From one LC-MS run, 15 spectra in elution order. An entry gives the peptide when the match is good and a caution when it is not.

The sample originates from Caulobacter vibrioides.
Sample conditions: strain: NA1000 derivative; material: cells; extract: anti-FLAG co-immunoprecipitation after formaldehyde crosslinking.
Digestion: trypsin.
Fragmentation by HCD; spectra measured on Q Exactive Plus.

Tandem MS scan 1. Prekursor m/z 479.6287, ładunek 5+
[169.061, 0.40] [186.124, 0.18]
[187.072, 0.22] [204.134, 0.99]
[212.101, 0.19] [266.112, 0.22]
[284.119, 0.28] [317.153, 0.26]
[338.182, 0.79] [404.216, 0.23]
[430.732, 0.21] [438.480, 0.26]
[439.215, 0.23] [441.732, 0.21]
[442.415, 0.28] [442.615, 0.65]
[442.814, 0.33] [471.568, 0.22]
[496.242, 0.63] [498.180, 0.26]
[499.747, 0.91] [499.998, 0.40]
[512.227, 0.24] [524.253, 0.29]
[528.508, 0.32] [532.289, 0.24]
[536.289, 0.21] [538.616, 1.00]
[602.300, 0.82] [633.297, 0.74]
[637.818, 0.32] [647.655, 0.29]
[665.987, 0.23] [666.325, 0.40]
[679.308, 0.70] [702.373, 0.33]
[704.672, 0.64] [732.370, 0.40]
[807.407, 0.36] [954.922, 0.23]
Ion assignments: y2 +GK (204.134) | y4 +YE (496.242) | y5 +H (633.297) | y5(2+) (317.153) | y6 +V (732.370) | y7(2+) +K (430.732) | y10(2+) +DEV (602.300) | y11(2+) +A (637.818) | y14(2+) +PNK (807.407) | y14(3+) (538.616) | y18(3+) (665.987) | y20(5+) +PN(deam) (442.415) | b2 +EG (187.072) | b3 +P (284.119) | b15(3+) (512.227) | y2-H2O (186.124) | b2-H2O (169.061) | b3-H2O (266.112) | internal-PN (212.101) | y20(5+)+i (442.615) | y20(5+)+2i (442.814) | y18(3+)+i (666.325)
Interpretation: EGPN(deam)GGMHPNKADEVKVHYEGK
Match confidence: 85%
PTMs: deamidation on N4; Calculated monoisotopic mass: 2393.1070 Da; Precursor mass error: +0.0 ppm; Protein match: Peptidyl-prolyl cis-trans isomerase (CCNA_03751, A0A0H3CFU0); Taxon: Caulobacter vibrioides

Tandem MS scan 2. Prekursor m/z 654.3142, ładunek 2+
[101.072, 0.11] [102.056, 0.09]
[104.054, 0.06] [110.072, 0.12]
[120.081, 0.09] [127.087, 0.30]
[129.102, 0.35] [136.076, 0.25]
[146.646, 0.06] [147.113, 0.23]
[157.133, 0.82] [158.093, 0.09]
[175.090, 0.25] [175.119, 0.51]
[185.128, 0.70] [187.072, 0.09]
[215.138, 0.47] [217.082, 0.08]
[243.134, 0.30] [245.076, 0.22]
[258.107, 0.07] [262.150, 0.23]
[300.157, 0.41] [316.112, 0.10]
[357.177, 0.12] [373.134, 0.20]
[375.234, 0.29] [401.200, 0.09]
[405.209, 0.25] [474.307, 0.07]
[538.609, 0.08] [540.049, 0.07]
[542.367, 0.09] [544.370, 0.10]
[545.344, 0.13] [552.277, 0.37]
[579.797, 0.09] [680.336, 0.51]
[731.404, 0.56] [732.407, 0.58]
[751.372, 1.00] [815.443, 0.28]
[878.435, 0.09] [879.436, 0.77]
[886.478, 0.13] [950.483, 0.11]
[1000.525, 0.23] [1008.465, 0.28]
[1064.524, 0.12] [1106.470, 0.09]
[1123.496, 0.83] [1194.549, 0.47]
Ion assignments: y1 +R (175.119) | y3 +TE (405.209) | y4 +F (552.277) | y5 +Q (680.336) | y6 +A (751.372) | y7 +Q (879.436) | y8 +E (1008.465) | y9 +D (1123.496) | y10 +A (1194.549) | b2 +IA (185.128) | b3 +D (300.157) | y1-NH3 (158.093) | y9-NH3 (1106.470) | a2 (157.133) | internal-AD (187.072) | internal-DE-CO (217.082) | internal-DE (245.076) | internal-EQ (258.107) | internal-ADE (316.112) | internal-DEQ (373.134) | Imm-Q (101.072) | Imm-E (102.056) | Imm-F (120.081)
Interpretation: IADEQAQFTER
Match confidence: 99%
PTMs: none; Calculated monoisotopic mass: 1306.6153 Da; Precursor mass error: -1.1 ppm; Protein match: Membrane fusion protein (MFP) family protein (rsaE, A0A0H3C6E1); Taxon: Caulobacter vibrioides

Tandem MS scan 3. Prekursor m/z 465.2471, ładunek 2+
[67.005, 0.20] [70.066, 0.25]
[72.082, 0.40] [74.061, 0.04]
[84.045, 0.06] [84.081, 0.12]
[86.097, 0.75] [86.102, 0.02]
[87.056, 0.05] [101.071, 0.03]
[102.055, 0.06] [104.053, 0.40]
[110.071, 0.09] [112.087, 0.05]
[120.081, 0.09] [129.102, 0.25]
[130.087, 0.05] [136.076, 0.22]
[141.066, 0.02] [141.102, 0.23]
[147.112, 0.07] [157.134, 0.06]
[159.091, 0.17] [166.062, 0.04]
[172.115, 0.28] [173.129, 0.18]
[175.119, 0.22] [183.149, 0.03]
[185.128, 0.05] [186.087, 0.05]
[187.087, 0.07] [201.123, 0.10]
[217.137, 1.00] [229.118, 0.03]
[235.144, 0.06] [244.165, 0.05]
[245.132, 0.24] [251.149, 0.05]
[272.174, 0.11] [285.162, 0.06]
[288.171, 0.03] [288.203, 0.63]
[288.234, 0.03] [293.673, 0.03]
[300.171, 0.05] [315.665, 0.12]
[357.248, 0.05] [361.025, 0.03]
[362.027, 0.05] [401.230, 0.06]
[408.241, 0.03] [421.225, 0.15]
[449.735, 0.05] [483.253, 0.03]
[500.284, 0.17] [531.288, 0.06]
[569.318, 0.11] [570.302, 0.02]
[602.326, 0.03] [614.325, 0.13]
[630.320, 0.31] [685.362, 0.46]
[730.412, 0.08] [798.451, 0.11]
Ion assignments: y1 +R (175.119) | y2 +L (288.203) | y4 +PD (500.284) | y5 +N (614.325) | y6 +A (685.362) | y7 +L (798.451) | b2 +ML (245.132) | y4-NH3 (483.253) | a2 (217.137) | a3 (288.171) | internal-LA-CO (157.134) | internal-LA (185.128) | internal-AN (186.087) | internal-DL-CO (201.123) | internal-DL (229.118) | Imm-P (70.066) | Imm-L/I (86.097) | Imm-N (87.056) | Imm-M (104.053) | Imm-R-NH3 (112.087)
Interpretation: MLANPDLR
Match confidence: 99%
PTMs: none; Calculated monoisotopic mass: 928.4800 Da; Precursor mass error: -0.4 ppm; Protein match: Lysophospholipase L2 (CCNA_01808, A0A0H3C897); Taxon: Caulobacter vibrioides

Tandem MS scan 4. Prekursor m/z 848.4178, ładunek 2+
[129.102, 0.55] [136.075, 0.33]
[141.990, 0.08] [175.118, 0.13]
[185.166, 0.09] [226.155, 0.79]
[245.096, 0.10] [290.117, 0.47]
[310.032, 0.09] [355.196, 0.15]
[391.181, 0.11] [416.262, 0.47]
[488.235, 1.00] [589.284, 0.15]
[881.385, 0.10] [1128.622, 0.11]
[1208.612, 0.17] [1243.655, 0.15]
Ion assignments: y3 +KED (391.181) | y4 +P (488.235) | y5 +T (589.284) | y10 (1128.622) | y11 +N(deam) (1243.655) | b3 +TGM (290.117) | b8 (881.385) | b11 +ILT (1208.612) | internal-PK (226.155) | internal-PKE (355.196) | Imm-Y (136.075)
Interpretation: TGMYN(deam)GKQILTPKED
Match confidence: 98%
PTMs: deamidation on N5; Calculated monoisotopic mass: 1694.8185 Da; Precursor mass error: +1.5 ppm; Protein match: Large ribosomal subunit protein bL32 (rpmF, B8GW65); Taxon: Caulobacter vibrioides

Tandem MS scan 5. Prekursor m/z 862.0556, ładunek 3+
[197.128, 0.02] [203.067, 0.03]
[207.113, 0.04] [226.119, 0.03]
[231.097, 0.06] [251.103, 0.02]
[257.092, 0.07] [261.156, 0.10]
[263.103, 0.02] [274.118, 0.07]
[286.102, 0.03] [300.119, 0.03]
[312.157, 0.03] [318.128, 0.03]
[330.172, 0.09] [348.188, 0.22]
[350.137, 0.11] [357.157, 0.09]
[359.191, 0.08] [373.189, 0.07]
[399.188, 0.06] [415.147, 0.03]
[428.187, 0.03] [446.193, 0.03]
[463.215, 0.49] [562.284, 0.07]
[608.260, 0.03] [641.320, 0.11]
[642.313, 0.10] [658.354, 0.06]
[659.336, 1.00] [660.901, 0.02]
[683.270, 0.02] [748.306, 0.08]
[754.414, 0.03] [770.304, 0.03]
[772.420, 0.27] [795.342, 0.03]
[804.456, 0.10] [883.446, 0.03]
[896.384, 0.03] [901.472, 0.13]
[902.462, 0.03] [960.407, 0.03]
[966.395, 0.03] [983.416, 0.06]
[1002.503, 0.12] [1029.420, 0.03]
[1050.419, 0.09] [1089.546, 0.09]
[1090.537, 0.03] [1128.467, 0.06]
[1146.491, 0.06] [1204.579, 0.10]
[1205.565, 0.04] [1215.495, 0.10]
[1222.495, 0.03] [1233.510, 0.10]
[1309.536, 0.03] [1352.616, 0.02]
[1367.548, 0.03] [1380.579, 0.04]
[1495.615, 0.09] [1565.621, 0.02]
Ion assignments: y2 +NK (261.156) | y3 +S (348.188) | y4 +N(deam) (463.215) | y5 +V (562.284) | y6 +P (659.336) | y6(2+) (330.172) | y7 +L (772.420) | y8 +E (901.472) | y9 +T (1002.503) | y10 +S (1089.546) | y11 +D (1204.579) | b2 +WS (274.118) | b7 (795.342) | b8 +T (896.384) | b9 +S (983.416) | b10 +Y (1146.491) | b11 +S (1233.510) | b12 +F (1380.579) | b13 +D (1495.615) | b13(2+) (748.306) | y4-NH3 (446.193) | y6-H2O (641.320) | y6-NH3 (642.313) | y7-H2O (754.414) | y8-H2O (883.446) | b3-H2O (357.157) | b4-H2O (428.187) | b10-H2O (1128.467) | b11-H2O (1215.495) | b11-H2O(2+) (608.260) | internal-PV (197.128) | internal-DS (203.067) | internal-TE (231.097) | internal-SY (251.103) | internal-FD (263.103) | internal-STE-H2O (300.119) | internal-PVN(deam) (312.157) | internal-STE (318.128) | internal-SFD (350.137) | internal-PVN(deam)S (399.188)
Interpretation: WSTAPHDTSYSFDSTELPVN(deam)SNK
Match confidence: 98%
PTMs: deamidation on N20; Calculated monoisotopic mass: 2583.1401 Da; Precursor mass error: +1.9 ppm; Protein match: Glutamine synthetase (glnA, A0A0H3C9D7); Taxon: Caulobacter vibrioides

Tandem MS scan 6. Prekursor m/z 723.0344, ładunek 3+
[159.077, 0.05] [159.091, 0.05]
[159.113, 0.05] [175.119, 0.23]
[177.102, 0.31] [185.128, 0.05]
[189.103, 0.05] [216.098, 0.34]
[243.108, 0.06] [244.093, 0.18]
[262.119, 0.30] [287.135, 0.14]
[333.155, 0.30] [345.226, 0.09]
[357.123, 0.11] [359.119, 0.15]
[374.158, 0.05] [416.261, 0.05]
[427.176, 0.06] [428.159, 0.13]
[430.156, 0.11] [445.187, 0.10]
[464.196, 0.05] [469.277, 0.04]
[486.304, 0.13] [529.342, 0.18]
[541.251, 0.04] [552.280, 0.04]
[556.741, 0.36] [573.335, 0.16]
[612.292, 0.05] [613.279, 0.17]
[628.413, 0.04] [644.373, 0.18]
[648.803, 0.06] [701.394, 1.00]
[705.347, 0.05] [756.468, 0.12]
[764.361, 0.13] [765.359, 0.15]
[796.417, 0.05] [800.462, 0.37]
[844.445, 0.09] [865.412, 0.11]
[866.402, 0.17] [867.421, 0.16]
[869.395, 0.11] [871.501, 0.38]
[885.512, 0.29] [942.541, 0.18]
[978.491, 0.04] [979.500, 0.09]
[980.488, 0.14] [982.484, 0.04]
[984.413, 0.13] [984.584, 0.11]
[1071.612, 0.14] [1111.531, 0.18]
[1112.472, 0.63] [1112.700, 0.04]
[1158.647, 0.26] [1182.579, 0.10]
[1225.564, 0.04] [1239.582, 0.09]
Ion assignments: y1 +R (175.119) | y4 +PIT (486.304) | y5 +S (573.335) | y6 +A (644.373) | y7 +G (701.394) | y8 +V (800.462) | y9 +A (871.501) | y10 +A (942.541) | b2 +(cam)-DA (244.093) | b3 +D (359.119) | b4 +A (430.156) | b10 (984.413) | b11 +Q (1112.472) | b11(2+) (556.741) | b12 +I (1225.564) | b12(2+) (613.279) | b13(2+) +A (648.803) | y4-NH3 (469.277) | a2 (216.098) | internal-AS (159.077) | internal-IA (185.128)
Interpretation: (cam)-DADAAAGHFAQIAAVGASPITR
Match confidence: 45%
Lower-ranked matches: D(cam)ADAAAGHFAQIAAVGASPITR, probability 25%
The fragments leave the site open.

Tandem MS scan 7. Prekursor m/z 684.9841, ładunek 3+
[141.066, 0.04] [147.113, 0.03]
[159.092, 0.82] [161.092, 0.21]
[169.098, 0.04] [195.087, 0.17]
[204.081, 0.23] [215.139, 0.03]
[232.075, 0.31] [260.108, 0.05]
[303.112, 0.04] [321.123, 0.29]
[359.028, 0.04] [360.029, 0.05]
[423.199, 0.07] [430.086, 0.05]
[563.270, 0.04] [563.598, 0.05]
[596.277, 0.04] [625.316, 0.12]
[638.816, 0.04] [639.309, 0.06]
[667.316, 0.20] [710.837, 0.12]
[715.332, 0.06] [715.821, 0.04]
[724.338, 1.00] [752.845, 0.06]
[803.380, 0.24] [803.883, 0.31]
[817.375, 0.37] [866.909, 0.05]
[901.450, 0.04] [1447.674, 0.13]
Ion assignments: y2 +AA (161.092) | y3 +C(cam) (321.123) | b2 +HG (195.087) | b4 +LD (423.199) | b11(2+) (638.816) | b12(2+) +G (667.316) | b13 +N (1447.674) | b13(2+) (724.338) | b14(2+) +W (817.375) | b15(2+) +V (866.909) | y3-H2O (303.112) | b13-H2O(2+) (715.332) | b13-NH3(2+) (715.821) | internal-C(cam)A-CO (204.081) | internal-C(cam)A (232.075) | internal-VC(cam) (260.108) | Imm-W (159.092)
Interpretation: HGLDNYRGYSLGNWVC(cam)AA
Match confidence: 90%
PTMs: carbamidomethylation on C16; Calculated monoisotopic mass: 2051.9272 Da; Precursor mass error: +1.6 ppm; Protein match: Lysozyme C (LYZ, P00698); Taxon: Gallus gallus

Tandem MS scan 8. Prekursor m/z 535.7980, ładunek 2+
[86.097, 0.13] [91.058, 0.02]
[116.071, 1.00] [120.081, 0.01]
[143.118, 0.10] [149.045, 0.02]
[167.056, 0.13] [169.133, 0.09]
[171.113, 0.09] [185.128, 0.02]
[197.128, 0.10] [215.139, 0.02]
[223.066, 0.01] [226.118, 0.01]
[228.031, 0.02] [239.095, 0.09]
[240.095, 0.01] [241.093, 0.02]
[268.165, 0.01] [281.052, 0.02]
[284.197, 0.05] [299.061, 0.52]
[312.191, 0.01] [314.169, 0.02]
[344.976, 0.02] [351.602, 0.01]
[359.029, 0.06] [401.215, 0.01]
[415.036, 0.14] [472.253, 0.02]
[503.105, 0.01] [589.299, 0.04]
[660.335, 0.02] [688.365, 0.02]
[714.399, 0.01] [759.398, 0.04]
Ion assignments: y1 +P (116.071) | y2 +V (215.139) | y3 +P (312.191) | b2 +AV (171.113) | b3 +L (284.197) | b7 (688.365) | b8 +A (759.398) | y2-H2O (197.128) | a2 (143.118) | internal-LA (185.128) | internal-GAP (226.118) | internal-APV (268.165) | internal-LAE (314.169) | Imm-L/I (86.097) | Imm-F (120.081)
Interpretation: AVLAEFGAPVP
Match confidence: 99%
PTMs: none; Calculated monoisotopic mass: 1069.5808 Da; Precursor mass error: +0.6 ppm; Protein match: Succinate--CoA ligase [ADP-forming] subunit beta (sucC, B8GYZ1); Taxon: Caulobacter vibrioides

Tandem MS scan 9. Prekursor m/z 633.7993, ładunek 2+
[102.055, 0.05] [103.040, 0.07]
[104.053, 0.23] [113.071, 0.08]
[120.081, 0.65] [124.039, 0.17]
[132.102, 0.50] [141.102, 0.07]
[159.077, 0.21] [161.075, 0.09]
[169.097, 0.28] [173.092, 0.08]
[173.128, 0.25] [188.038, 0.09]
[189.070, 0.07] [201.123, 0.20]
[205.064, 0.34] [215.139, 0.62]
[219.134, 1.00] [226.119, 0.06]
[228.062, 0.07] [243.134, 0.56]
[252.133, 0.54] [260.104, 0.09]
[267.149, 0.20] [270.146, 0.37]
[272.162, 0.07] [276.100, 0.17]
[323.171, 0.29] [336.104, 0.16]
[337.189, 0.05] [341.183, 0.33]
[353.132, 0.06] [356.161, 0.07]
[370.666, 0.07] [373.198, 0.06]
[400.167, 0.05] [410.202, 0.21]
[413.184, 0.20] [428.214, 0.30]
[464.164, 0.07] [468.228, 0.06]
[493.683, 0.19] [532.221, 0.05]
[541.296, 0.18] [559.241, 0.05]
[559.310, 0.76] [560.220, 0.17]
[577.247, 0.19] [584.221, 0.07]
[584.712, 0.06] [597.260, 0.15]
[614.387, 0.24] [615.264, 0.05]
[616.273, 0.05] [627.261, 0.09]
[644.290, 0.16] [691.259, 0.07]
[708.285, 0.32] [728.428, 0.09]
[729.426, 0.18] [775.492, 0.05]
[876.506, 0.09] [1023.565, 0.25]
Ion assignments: y1 +L (132.102) | y2 +S (219.134) | y6 (559.310) | b2 +GM(ox) (205.064) | b3 +M (336.104) | b4 +Q (464.164) | b5 +L (577.247) | b6 +M (708.285) | y2-H2O (201.123) | y3-H2O (272.162) | y6-H2O (541.296) | b4-CH4SO (400.167) | b5-H2O (559.241) | b5-NH3 (560.220) | b6-CH4SO (644.290) | b6-NH3 (691.259) | internal-PAT-H2O (252.133) | internal-PAT (270.146) | internal-PATA (341.183) | internal-PATAS (428.214) | Imm-M (104.053)
Interpretation: GM(ox)MQLMPATASL
Match confidence: 80%
Lower-ranked matches: GMM(ox)QLMPATASL, probability 15%
The fragments leave the site open.
Protein match: Soluble lytic murein transglycosylase SdpA (sdpA, A0A0H3C7P1); Taxon: Caulobacter vibrioides

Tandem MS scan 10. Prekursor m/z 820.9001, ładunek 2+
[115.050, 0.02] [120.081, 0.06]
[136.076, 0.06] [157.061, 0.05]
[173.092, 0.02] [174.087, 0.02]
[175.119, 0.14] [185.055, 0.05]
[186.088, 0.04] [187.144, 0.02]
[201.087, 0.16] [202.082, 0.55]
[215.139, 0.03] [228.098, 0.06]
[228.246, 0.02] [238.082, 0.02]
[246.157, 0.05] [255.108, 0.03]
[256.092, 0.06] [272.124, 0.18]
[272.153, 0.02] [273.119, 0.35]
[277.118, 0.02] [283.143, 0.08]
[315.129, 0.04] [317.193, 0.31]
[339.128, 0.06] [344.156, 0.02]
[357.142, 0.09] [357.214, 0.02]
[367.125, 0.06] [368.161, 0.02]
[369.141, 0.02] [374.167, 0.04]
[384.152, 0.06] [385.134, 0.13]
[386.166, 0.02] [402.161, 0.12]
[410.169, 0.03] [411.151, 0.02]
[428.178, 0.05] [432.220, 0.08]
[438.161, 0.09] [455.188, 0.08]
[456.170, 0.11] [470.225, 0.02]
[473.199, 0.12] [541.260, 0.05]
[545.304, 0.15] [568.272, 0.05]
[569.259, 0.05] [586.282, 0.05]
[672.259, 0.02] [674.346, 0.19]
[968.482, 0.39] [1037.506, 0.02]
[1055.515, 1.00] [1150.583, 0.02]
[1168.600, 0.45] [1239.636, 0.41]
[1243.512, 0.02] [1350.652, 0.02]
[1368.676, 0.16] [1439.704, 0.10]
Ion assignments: y1 +R (175.119) | y2 +A (246.157) | y3 +A (317.193) | y4 +D (432.220) | y5 +L (545.304) | y6 +E (674.346) | y8 +FF (968.482) | y9 +S (1055.515) | y10 +L (1168.600) | y11 +A (1239.636) | y12 +E (1368.676) | y13 +A (1439.704) | b2 +SN (202.082) | b3 +A (273.119) | b4 +E (402.161) | b5 +A (473.199) | b6 +L (586.282) | y9-H2O (1037.506) | y10-H2O (1150.583) | b2-NH3 (185.055) | b3-H2O (255.108) | b3-NH3 (256.092) | b4-H2O (384.152) | b4-NH3 (385.134) | b5-H2O (455.188) | b5-NH3 (456.170) | b6-H2O (568.272) | b6-NH3 (569.259) | a2 (174.087) | a4 (374.167) | internal-AE-CO (173.092) | internal-NA (186.088) | internal-AE (201.087) | internal-AEA (272.124) | internal-FE (277.118) | internal-NAE (315.129) | internal-NAEA (386.166) | Imm-F (120.081)
Interpretation: SNAEALSFFELDAAR
Match confidence: 99%
PTMs: none; Calculated monoisotopic mass: 1639.7842 Da; Precursor mass error: +0.9 ppm; Protein match: Soluble lytic murein transglycosylase SdpA (sdpA, A0A0H3C7P1); Taxon: Caulobacter vibrioides

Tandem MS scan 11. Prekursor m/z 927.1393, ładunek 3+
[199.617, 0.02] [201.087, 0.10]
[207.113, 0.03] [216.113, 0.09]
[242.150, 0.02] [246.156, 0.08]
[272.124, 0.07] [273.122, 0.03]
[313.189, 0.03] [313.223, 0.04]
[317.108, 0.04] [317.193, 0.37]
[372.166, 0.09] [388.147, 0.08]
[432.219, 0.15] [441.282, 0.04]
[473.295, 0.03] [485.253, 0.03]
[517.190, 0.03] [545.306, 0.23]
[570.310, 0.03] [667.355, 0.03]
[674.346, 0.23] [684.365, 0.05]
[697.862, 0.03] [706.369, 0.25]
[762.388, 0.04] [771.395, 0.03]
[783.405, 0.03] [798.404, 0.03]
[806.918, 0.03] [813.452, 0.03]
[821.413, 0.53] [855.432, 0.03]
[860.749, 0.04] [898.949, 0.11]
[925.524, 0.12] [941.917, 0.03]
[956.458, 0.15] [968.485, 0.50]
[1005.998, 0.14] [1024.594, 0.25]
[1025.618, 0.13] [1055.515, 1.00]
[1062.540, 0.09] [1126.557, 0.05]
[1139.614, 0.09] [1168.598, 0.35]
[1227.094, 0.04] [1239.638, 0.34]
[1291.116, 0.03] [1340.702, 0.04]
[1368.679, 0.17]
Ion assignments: nothing assigned
Interpretation: unknown

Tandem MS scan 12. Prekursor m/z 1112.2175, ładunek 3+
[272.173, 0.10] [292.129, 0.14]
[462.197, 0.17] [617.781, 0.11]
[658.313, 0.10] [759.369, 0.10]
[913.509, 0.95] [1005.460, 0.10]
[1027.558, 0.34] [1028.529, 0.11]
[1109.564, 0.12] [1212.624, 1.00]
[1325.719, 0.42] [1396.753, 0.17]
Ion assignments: y8 (913.509) | y9 +N (1027.558) | y11 +GQ (1212.624) | y12 +I (1325.719) | y13 +A (1396.753) | b5 (462.197) | b7 +PV (658.313) | b8 +T (759.369) | internal-YQ (292.129)
Interpretation: FGGAEPVTAEGAM(ox)ALASAYQAIGQNPQATDLIR
Match confidence: 90%
PTMs: oxidation on M13; Calculated monoisotopic mass: 3333.6300 Da; Precursor mass error: +0.2 ppm; Protein match: Soluble lytic murein transglycosylase SdpA (sdpA, A0A0H3C7P1); Taxon: Caulobacter vibrioides

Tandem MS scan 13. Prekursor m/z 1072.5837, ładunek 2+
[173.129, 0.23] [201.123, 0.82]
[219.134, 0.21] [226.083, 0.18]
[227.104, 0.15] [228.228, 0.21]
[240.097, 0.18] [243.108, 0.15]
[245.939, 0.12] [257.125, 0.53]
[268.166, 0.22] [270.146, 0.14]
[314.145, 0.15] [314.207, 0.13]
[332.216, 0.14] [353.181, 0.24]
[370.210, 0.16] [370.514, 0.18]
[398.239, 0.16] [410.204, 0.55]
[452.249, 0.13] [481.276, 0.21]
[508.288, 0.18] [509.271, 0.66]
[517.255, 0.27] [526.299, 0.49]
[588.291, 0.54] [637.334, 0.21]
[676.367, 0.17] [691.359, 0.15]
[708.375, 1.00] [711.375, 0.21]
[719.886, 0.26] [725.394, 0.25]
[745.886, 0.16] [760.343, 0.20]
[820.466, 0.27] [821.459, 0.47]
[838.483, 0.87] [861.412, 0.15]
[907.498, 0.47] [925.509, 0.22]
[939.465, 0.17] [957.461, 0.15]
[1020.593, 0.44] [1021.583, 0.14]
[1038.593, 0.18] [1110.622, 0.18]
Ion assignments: y2 +SL (219.134) | y3 +L (332.216) | b2 +QQ (257.125) | b3 +L (370.210) | b5 +GV (526.299) | b7 +QA (725.394) | b8 +L (838.483) | b9 +S (925.509) | b10 +I (1038.593) | y2-H2O (201.123) | y3-H2O (314.207) | b2-NH3 (240.097) | b3-NH3 (353.181) | b4-NH3 (410.204) | b5-H2O (508.288) | b5-NH3 (509.271) | b6-NH3 (637.334) | b7-NH3 (708.375) | b8-H2O (820.466) | b8-NH3 (821.459) | b9-H2O (907.498) | b10-H2O (1020.593) | internal-NQ (243.108) | internal-ANQ (314.145) | internal-QLGV (398.239)
Interpretation: QQLGVQALSIANQSSSSILSL
Match confidence: 90%
PTMs: none; Calculated monoisotopic mass: 2143.1485 Da; Precursor mass error: +2.0 ppm

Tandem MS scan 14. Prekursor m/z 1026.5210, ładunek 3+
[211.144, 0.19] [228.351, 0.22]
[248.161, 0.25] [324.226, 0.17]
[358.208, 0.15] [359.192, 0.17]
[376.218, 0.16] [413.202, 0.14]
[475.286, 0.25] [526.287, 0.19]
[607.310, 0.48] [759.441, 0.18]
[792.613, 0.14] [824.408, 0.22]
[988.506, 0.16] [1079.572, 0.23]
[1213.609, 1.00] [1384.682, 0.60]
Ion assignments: y2 +TK (248.161) | y3 +Q (376.218) | y4 +V (475.286) | y7 +GQV (759.441) | y9 +ND (988.506) | y11 +PQ (1213.609) | y11(2+) (607.310) | y13 +GN (1384.682) | b4 (413.202) | b5 +I (526.287) | y3-H2O (358.208) | y3-NH3 (359.192) | internal-IP (211.144) | internal-IPI (324.226)
Interpretation: SDIPIIAQDADLAAWLGNPQNDGQVVQTK
Match confidence: 90%
PTMs: none; Calculated monoisotopic mass: 3076.5465 Da; Precursor mass error: -1.7 ppm; Protein match: HATPase superfamily protein (CCNA_01083, A0A0H3C7A1); Taxon: Caulobacter vibrioides

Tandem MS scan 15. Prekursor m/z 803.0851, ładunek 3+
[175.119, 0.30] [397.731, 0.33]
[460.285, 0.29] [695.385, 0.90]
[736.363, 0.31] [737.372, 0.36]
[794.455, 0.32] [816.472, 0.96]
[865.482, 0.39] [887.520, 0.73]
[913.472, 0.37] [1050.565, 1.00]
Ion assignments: y1 +R (175.119) | y4 +ALT (460.285) | y7 +GWI (816.472) | y8 +A (887.520) | y9 +Y (1050.565) | b7 (695.385) | b8 +V (794.455) | b8(2+) (397.731) | b9 +A (865.482)
Interpretation: RALAPADVAESEFYAGWIALTR
Match confidence: 90%
PTMs: none; Calculated monoisotopic mass: 2406.2332 Da; Precursor mass error: +0.1 ppm; Protein match: Soluble lytic murein transglycosylase SdpA (sdpA, A0A0H3C7P1); Taxon: Caulobacter vibrioides